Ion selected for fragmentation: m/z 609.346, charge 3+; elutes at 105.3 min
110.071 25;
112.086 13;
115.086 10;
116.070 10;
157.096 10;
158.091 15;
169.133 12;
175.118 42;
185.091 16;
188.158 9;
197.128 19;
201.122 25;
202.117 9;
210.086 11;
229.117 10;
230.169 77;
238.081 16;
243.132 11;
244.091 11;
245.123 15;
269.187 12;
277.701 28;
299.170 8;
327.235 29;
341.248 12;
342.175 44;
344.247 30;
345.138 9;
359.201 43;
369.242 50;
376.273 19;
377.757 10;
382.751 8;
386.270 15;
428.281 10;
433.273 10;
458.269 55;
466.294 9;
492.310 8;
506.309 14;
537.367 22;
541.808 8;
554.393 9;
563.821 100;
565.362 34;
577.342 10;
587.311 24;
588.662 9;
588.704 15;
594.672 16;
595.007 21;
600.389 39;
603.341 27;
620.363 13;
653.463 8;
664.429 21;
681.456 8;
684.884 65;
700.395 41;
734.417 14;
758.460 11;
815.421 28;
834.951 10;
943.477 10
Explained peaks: 175.118 = y_1; 359.201 = y_3; 458.269 = y_4; 587.311 = y_5; 700.395 = y_6; 815.421 = y_7; 943.477 = y_8; 386.270 = b_1; 681.456 = b_4; 506.309 = b_7++; 563.821 = b_8++; 620.363 = b_9++; 684.884 = b_10++; 734.417 = b_11++; 158.091 = y_1-NH3; 245.123 = y_2-NH3; 342.175 = y_3-NH3; 466.294 = b_2-NH3; 565.362 = b_3-NH3; 664.429 = b_4-NH3; 382.751 = b_5-H2O++; 433.273 = b_6-H2O++; 554.393 = a_3; 653.463 = a_4; 603.341 = precursor-H2O+++; 157.096 = internal PS-CO; 169.133 = internal PV-CO; 185.091 = internal PS; 197.128 = internal PV; 201.122 = internal VT; 229.117 = internal DL; 243.132 = internal LE; 244.091 = internal QD; 345.138 = internal TQD; 112.086 = imm. R-NH3; 230.169 = tag ion
Best match: [TMT6plex]-RPVVTTQDLEVPSR [0.99]
Calculated monoisotopic mass: 1825.0261 Da
Explained intensity: 65%
Cleavages seen: 9 of 13
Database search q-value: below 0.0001
Measured neutral mass: 1825.016 Da
Residues the ladder does not order: P2-V4, P12-S13

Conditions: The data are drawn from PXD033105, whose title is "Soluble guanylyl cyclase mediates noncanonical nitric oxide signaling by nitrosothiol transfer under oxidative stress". The study's record names Mus musculus and Rattus norvegicus. Protease used: trypsin. Spectrometer: Q Exactive HF.